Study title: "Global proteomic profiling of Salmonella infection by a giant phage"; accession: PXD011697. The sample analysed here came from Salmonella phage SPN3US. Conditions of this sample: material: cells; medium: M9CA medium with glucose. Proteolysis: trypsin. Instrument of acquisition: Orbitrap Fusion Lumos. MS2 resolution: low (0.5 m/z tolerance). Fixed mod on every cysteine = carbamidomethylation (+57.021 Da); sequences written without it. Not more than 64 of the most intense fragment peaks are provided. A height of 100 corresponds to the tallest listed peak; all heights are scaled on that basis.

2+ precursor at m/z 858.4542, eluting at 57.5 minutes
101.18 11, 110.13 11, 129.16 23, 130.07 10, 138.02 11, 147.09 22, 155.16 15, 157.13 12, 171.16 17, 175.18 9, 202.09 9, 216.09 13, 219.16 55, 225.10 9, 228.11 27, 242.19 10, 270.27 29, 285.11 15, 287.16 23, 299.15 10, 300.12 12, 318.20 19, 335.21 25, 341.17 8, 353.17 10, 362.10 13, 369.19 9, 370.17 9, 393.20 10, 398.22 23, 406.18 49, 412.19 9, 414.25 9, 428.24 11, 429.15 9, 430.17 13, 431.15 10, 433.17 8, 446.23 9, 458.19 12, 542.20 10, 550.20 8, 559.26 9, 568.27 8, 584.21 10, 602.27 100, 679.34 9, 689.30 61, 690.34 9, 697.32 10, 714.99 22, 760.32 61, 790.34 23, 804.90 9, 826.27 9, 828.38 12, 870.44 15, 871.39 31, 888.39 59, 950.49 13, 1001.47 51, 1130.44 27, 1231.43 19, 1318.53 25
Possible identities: {"LGVQSTEIQASPVAGMK": "99%"}
Formula: C73H126N20O25S
Theoretical neutral mass: 1714.8924 Da
Matched intensity: 51%
Bond coverage: 12 of 16
Measured neutral mass: 1714.894 Da
Order taken from the database: L1-G2, V3-Q4, P12-V13, G15-M16
Explained peaks:
147.09: y1
335.21: y3
406.18: y4
602.27: y6
689.30: y7
760.32: y8
888.39: y9
1001.47: y10
1130.44: y11
1231.43: y12
1318.53: y13
171.16: b2
398.22: b4
828.38: b8
584.21: y6-18
871.39: y9-17
568.27: b6-18
697.32: b7-18
242.19: a3
690.34: y7 13C